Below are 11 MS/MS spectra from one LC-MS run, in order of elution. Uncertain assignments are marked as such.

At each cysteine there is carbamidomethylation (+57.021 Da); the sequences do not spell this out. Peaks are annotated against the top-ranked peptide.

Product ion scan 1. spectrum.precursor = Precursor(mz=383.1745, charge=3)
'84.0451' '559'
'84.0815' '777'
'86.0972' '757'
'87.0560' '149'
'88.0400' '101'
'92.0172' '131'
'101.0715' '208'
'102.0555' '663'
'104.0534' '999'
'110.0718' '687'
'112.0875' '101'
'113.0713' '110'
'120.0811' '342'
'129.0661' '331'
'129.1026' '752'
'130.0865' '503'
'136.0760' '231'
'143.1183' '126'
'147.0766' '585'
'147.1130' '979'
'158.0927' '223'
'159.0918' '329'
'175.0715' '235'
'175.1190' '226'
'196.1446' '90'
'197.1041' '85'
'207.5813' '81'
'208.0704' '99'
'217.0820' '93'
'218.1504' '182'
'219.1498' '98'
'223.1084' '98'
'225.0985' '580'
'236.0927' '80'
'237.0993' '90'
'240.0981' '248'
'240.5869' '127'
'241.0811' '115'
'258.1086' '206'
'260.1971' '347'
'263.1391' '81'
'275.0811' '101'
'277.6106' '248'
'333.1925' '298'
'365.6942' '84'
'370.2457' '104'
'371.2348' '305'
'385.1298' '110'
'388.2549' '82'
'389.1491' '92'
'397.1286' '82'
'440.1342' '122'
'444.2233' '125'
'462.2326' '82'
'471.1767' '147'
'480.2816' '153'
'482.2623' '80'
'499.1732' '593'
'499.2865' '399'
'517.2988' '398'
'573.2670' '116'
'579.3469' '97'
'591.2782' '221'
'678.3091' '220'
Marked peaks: 84.05 (imm. E-H2O), 84.08 (imm. K-NH3), 86.10 (imm. L/I), 101.07 (imm. Q), 102.06 (imm. E), 104.05 (imm. M), 110.07 (imm. H), 129.10 (y1-H2O), 130.09 (y1-NH3), 147.11 (y1), 197.10 (a2), 225.10 (b2), 240.10 (internal EQ-H2O), 258.11 (internal EQ), 260.20 (y2), 275.08 (internal CGG), 370.25 (y3-H2O), 385.13 (b3), 388.25 (y3), 389.15 (internal MEQ), 471.18 (a5), 499.17 (b5), 499.29 (y4-H2O), 517.30 (y4)
Assignment: SHCGGMEQLK isolated at M+1 (99%)
Backbone bonds with an ion: 7 of 9
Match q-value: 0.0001

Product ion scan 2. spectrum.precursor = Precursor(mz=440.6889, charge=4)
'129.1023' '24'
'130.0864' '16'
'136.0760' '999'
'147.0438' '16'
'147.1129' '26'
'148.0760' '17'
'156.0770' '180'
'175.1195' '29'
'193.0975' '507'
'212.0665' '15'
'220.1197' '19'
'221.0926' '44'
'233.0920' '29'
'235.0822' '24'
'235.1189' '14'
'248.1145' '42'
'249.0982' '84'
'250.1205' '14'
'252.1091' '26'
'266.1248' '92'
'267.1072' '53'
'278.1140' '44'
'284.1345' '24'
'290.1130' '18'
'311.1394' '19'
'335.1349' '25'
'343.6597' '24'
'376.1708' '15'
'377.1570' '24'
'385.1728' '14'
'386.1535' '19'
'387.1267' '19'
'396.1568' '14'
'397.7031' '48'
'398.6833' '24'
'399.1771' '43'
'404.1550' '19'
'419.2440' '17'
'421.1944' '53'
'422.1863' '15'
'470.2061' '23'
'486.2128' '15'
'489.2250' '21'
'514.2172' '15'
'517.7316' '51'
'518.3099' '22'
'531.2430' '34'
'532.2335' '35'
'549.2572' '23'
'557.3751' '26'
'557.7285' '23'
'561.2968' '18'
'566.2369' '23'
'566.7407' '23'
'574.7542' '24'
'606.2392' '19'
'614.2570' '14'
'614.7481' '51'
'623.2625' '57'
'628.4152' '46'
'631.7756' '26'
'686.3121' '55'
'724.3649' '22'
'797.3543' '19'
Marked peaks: 136.08 (imm. Y), 156.08 (y1), 193.10 (a2), 221.09 (b2), 250.12 (a3), 266.12 (y2-H2O), 267.11 (y2-NH3), 278.11 (b3), 284.13 (y2), 335.13 (b4), 343.66 (y5²⁺), 399.18 (y6-NH3²⁺), 421.19 (y3), 486.21 (internal GYQH), 489.23 (y7²⁺), 517.73 (y8²⁺), 531.24 (y4-H2O), 549.26 (y4), 566.24 (y9-NH3²⁺), 566.74 (y9-NH3²⁺ 13C), 574.75 (y9²⁺), 623.26 (y10-NH3²⁺), 631.78 (y10²⁺), 686.31 (y5)
Assignment: GYGGYNNGYQHQHQH (99%)
Backbone bonds with an ion: 12 of 14
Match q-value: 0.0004

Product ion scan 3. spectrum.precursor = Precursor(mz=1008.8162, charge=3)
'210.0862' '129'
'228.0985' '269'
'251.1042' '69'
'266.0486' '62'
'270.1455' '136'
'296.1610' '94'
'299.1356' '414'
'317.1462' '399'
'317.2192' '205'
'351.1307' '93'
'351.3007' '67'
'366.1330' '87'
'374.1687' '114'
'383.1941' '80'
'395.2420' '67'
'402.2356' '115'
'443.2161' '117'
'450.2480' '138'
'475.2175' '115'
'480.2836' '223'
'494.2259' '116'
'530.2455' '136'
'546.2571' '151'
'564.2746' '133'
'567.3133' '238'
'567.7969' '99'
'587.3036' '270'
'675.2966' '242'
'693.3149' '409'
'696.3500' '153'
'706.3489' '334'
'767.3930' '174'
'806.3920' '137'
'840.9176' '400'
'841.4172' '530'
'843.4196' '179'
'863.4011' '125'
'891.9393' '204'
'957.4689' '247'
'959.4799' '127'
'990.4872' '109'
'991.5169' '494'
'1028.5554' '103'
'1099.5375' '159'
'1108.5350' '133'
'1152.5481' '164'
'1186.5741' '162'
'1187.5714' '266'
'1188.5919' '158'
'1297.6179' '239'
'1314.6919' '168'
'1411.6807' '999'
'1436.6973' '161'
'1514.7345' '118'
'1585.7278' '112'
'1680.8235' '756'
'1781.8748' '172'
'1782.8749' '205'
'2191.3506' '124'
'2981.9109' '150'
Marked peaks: 228.10 (b3-H2O), 270.15 (internal ATP), 299.14 (b4-H2O), 317.15 (b4), 450.25 (y3), 587.30 (y4), 706.35 (y11²⁺), 840.92 (y14²⁺), 841.42 (y14²⁺ 13C), 843.42 (y6), 1099.54 (y8), 1186.57 (y9), 1187.57 (y9 13C), 1297.62 (y10-NH3), 1411.68 (y11), 1680.82 (y14), 1781.87 (y15), 1782.87 (y15 13C)
Assignment: ASSAIGYASSSSTATPATPQSQQQQHFQR isolated at M+2 (90%)
Backbone bonds with an ion: 9 of 28
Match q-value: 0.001

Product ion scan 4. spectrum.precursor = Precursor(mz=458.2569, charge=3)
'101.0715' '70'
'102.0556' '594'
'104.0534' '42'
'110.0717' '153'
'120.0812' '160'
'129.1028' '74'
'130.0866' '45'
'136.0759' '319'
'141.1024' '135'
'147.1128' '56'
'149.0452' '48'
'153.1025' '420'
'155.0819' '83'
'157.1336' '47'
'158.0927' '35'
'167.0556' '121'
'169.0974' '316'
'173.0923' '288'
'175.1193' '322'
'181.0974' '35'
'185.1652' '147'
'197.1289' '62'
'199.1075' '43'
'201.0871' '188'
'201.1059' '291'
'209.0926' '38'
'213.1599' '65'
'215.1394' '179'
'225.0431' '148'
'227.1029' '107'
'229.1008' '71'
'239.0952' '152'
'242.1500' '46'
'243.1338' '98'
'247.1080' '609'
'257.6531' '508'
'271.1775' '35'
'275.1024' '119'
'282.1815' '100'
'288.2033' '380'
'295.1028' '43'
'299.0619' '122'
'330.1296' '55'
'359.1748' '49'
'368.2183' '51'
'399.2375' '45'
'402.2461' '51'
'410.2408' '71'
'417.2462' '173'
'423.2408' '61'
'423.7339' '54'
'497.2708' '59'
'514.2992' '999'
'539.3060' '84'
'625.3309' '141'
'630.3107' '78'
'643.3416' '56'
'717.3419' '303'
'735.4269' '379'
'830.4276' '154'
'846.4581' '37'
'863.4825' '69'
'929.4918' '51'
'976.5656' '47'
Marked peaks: 101.07 (imm. Q), 104.05 (imm. M), 110.07 (imm. H), 158.09 (y1-NH3), 175.12 (y1), 201.11 (a2), 229.10 (b2), 368.22 (y6²⁺), 402.25 (y3), 423.73 (y7-NH3²⁺), 539.31 (y4), 735.43 (y6), 846.46 (y7-NH3), 863.48 (y7), 976.57 (y8)
Assignment: PMPAIQPVHINR (98%)
Backbone bonds with an ion: 7 of 11
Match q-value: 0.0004

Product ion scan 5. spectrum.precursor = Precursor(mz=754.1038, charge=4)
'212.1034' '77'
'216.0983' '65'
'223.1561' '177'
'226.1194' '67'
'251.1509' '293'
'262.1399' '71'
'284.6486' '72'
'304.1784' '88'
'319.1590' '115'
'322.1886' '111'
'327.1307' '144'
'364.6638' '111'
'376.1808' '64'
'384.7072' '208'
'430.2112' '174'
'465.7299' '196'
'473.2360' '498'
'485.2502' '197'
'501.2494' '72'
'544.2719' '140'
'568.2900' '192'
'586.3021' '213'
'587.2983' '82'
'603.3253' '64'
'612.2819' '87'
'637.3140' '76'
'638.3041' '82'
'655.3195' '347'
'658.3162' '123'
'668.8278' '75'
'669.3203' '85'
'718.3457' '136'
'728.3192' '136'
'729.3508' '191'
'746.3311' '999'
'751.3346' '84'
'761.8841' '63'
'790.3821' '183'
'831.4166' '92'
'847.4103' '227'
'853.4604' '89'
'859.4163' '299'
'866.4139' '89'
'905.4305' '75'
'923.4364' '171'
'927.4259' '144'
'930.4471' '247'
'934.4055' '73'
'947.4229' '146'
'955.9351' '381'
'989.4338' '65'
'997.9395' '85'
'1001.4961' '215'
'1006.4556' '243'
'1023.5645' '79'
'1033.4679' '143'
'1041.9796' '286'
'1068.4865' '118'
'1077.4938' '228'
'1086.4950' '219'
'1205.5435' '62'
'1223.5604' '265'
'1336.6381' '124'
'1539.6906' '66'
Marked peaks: 212.10 (internal PN), 223.16 (a2), 251.15 (b2), 262.14 (y2), 284.65 (b5-H2O²⁺), 304.18 (b3-H2O), 322.19 (b3), 327.13 (internal PND), 364.66 (b6-H2O²⁺), 376.18 (y3), 430.21 (b7²⁺), 465.73 (b8²⁺), 473.24 (y4), 485.25 (b4), 501.25 (b9²⁺), 544.27 (y5), 568.29 (b5-H2O), 586.30 (b5), 612.28 (y11²⁺), 658.32 (y6), 668.83 (y12²⁺), 728.32 (b6-H2O), 729.35 (y7), 746.33 (b6), 761.88 (y14²⁺), 790.38 (y15²⁺), 831.42 (a7), 847.41 (y16²⁺), 859.42 (b7), 866.41 (y8), 905.43 (y9-H2O), 923.44 (y9), 927.43 (y17²⁺), 930.45 (b8), 947.42 (y18-NH3²⁺), 955.94 (y18²⁺), 997.94 (y19-NH3²⁺), 1001.50 (b9), 1006.46 (y19²⁺), 1033.47 (y20-NH3²⁺), 1041.98 (y20²⁺), 1068.49 (y10-H2O), 1077.49 (y21²⁺), 1086.50 (y10), 1205.54 (y11-H2O), 1223.56 (y11), 1336.64 (y12)
Assignment: HLAYTCIAATGCNGSVLHYGHANAPNDK isolated at M+1 (99%)
Backbone bonds with an ion: 24 of 27
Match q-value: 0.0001

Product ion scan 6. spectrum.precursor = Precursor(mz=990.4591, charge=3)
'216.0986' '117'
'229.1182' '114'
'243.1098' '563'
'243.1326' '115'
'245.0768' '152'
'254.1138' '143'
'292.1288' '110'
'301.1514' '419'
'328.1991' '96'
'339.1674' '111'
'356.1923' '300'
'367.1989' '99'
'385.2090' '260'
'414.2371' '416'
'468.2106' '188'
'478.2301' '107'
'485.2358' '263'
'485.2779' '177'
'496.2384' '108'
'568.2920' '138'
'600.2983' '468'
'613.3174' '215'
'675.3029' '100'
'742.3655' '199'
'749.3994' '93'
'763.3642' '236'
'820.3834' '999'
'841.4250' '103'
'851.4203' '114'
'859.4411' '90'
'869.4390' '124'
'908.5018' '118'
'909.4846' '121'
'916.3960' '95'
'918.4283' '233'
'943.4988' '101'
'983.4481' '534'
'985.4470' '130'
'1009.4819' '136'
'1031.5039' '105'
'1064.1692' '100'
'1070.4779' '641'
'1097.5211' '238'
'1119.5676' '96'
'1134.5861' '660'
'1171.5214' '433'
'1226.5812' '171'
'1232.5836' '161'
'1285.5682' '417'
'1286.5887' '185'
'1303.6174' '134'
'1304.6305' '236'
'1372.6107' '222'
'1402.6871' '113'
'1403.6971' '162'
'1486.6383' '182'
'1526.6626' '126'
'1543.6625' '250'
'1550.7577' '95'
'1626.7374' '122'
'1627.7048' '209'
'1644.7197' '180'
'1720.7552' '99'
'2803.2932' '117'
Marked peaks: 216.10 (internal NT), 229.12 (internal ID), 243.11 (b3), 243.13 (internal LE), 245.08 (internal DE), 301.15 (y3), 328.20 (a4), 339.17 (b4-NH3), 356.19 (b4), 385.21 (internal PSSI), 414.24 (y4), 468.21 (b5-NH3), 485.24 (b5), 485.28 (y5), 600.30 (y6), 613.32 (internal PSSIID), 763.36 (y7), 820.38 (y8), 851.42 (b9-H2O), 869.44 (b9), 983.45 (y9), 1070.48 (y10), 1171.52 (y11), 1226.58 (b12), 1285.57 (y12), 1372.61 (y13), 1486.64 (y14), 1526.66 (y15-NH3), 1543.66 (y15), 1627.70 (y16-NH3), 1644.72 (y16)
Assignment: NAGLEPSSIIDEVTGNSNTSYGYDALN[-17.0265]GK (75%)

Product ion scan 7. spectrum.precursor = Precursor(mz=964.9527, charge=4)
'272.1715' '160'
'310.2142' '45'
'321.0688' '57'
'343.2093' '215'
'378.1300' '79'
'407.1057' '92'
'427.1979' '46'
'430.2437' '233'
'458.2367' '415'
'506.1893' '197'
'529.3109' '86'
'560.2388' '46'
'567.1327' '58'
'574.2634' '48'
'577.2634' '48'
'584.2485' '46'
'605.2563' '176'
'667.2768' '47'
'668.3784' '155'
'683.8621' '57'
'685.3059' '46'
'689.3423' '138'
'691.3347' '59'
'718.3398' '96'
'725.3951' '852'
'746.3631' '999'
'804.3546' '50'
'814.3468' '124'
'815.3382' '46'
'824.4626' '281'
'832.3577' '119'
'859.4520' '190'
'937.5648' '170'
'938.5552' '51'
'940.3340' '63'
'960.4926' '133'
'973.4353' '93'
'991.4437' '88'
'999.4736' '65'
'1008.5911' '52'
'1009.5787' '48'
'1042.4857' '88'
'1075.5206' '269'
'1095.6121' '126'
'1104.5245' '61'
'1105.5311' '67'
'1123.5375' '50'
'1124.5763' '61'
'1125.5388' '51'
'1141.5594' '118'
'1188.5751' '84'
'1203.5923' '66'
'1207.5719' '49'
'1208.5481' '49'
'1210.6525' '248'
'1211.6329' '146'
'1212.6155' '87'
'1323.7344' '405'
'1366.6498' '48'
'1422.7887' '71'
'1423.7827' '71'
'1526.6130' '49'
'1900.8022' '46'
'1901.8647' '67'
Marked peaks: 272.17 (y2), 310.21 (internal PLV), 343.21 (y3), 407.11 (internal CMD), 430.24 (y4), 529.31 (y5), 584.25 (b5-H2O), 685.31 (b6-H2O), 689.34 (y6), 746.36 (y7), 804.35 (a7), 814.35 (b7-H2O), 832.36 (b7), 859.45 (y8), 960.49 (y9), 1042.49 (b9), 1075.52 (y10), 1123.54 (b10-H2O), 1141.56 (b10), 1212.62 (b11), 1526.61 (y13)
Assignment: FGSYFTEPLVAGLDDTNKPYICCMDTIGCVSAPR isolated at M+2 (85%)
Backbone bonds with an ion: 14 of 33
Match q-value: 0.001

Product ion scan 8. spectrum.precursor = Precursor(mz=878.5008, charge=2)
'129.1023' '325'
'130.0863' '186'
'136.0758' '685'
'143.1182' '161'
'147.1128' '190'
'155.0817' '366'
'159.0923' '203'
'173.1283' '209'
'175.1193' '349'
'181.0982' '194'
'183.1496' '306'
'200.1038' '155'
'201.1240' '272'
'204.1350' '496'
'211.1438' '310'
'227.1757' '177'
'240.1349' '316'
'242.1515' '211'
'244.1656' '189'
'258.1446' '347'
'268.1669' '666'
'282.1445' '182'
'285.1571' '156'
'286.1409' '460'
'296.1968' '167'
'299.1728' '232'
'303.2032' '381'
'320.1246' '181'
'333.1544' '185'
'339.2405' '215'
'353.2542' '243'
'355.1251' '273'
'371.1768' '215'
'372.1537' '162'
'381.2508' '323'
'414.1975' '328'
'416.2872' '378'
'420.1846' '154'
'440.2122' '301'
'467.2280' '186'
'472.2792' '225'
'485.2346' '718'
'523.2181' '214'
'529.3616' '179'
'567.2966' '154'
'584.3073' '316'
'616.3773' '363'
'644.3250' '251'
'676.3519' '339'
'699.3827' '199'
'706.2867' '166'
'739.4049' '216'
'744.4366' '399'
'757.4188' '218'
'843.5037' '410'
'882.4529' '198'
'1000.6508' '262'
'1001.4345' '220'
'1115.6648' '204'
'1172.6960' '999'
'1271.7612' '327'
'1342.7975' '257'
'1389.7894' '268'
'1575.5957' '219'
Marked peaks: 129.10 (y1-H2O), 130.09 (y1-NH3), 147.11 (y1), 204.14 (y2), 258.14 (a3), 286.14 (b3), 299.17 (internal GIQ), 303.20 (y3), 414.20 (b4), 416.29 (y4), 467.23 (b5-H2O), 485.23 (b5), 529.36 (y5), 584.31 (b6), 1000.65 (y10), 1115.66 (y11), 1172.70 (y12), 1271.76 (y13), 1342.80 (y14)
Assignment: N[+0.9840]GIQAVGDGLTSLIIVGK (95%)
Backbone bonds with an ion: 11 of 17
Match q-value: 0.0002

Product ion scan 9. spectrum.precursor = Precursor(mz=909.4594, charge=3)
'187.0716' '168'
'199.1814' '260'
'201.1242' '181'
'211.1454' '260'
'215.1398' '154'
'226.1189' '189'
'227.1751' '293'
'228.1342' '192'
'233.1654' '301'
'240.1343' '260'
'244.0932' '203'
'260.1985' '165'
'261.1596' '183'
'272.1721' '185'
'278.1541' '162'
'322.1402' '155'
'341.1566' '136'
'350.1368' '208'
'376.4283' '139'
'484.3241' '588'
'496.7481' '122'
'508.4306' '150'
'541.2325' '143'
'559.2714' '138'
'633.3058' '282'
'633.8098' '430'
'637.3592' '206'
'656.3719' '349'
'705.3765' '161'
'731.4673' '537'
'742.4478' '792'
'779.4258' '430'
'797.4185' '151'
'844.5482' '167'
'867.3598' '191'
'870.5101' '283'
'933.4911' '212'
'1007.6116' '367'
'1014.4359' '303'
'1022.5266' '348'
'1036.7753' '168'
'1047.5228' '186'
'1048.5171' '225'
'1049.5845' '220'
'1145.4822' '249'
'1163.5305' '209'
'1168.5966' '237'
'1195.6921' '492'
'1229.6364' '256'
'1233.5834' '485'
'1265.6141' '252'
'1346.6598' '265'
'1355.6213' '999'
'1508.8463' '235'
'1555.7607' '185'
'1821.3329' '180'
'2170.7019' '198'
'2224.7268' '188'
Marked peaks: 278.15 (y2), 633.31 (b12²⁺), 633.81 (b12²⁺ 13C), 933.49 (b9-H2O), 1022.53 (b10), 1047.52 (y10), 1048.52 (y10 13C), 1233.58 (y12), 1265.61 (b12), 1346.66 (y13)
Assignment: SALEHVNSLANELIADGGANVEELMK isolated at M+2 (60%)

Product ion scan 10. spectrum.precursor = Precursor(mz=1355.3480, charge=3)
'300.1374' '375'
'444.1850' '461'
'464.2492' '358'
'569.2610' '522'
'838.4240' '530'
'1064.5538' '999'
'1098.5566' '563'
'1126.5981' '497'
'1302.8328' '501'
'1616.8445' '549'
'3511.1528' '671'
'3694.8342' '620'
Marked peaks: 464.25 (y4), 569.26 (b5), 1064.55 (y9), 1098.56 (b10), 1616.84 (y14-H2O)
Assignment: ERDPATVDTLFLDNAEDGQIGGLTDQLINLEMLSMVK isolated at M+2 (55%)

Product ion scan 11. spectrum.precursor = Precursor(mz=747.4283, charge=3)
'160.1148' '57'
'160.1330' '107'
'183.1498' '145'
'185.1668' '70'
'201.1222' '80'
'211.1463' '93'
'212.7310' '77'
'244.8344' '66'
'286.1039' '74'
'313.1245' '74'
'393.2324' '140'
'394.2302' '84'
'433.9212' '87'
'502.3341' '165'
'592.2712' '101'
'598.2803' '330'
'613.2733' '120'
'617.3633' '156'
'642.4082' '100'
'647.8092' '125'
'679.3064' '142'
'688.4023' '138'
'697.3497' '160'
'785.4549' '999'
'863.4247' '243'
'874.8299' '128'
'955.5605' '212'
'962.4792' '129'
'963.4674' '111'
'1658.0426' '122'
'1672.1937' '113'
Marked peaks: 183.15 (internal PL-CO), 211.15 (internal PL), 393.23 (y7²⁺), 502.33 (y4), 617.36 (y5), 679.31 (b6), 688.40 (y6), 785.45 (y7), 863.42 (b8), 955.56 (y9), 962.48 (b9)
Assignment: YN[+0.9840]GITEALVPLLGIPADLITR (80%)

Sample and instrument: Protease for the digest: trypsin. The spectra were recorded with HCD fragmentation.